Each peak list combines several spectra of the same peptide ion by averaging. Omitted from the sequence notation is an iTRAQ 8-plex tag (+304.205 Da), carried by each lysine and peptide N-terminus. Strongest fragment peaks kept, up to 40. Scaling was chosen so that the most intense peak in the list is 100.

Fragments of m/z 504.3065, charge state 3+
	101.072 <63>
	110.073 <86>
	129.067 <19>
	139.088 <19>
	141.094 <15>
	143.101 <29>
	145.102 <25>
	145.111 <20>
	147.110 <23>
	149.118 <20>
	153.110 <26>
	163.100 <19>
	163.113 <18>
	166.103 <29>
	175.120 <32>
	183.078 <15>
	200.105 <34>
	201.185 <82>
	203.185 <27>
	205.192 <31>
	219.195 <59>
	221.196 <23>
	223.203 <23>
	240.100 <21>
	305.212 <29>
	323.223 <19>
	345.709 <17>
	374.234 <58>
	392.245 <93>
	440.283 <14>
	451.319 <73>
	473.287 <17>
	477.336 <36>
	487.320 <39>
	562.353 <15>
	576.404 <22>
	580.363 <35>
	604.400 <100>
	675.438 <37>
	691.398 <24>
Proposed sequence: SLVAQQEK
Probability correct: 99%
Modified residues: only the fixed ones
Chemical formula: C52[13C]14H115N17[15N]2O20
Monoisotopic mass: 1509.8976 Da
Bonds covered: 5 of 7
Organism: Escherichia coli
Fragment ions:
	101.072 <63> (immonium Q)
	110.073 <86> (none)
	129.067 <19> (none)
	139.088 <19> (none)
	141.094 <15> (none)
	143.101 <29> (none)
	145.102 <25> (none)
	145.111 <20> (none)
	147.110 <23> (none)
	149.118 <20> (none)
	153.110 <26> (none)
	163.100 <19> (none)
	163.113 <18> (none)
	166.103 <29> (none)
	175.120 <32> (none)
	183.078 <15> (none)
	200.105 <34> (none)
	201.185 <82> (none)
	203.185 <27> (none)
	205.192 <31> (none)
	219.195 <59> (none)
	221.196 <23> (none)
	223.203 <23> (none)
	240.100 <21> (none)
	305.212 <29> (intact tag)
	323.223 <19> (none)
	345.709 <17> (y3-H2O++)
	374.234 <58> (none)
	392.245 <93> (b1)
	440.283 <14> (none)
	451.319 <73> (y1)
	473.287 <17> (none)
	477.336 <36> (a2)
	487.320 <39> (b2-H2O)
	562.353 <15> (y2-H2O)
	576.404 <22> (a3)
	580.363 <35> (y2)
	604.400 <100> (b3)
	675.438 <37> (b4)
	691.398 <24> (y3-NH3)

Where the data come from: Sample: Escherichia coli. Fragmentation: HCD.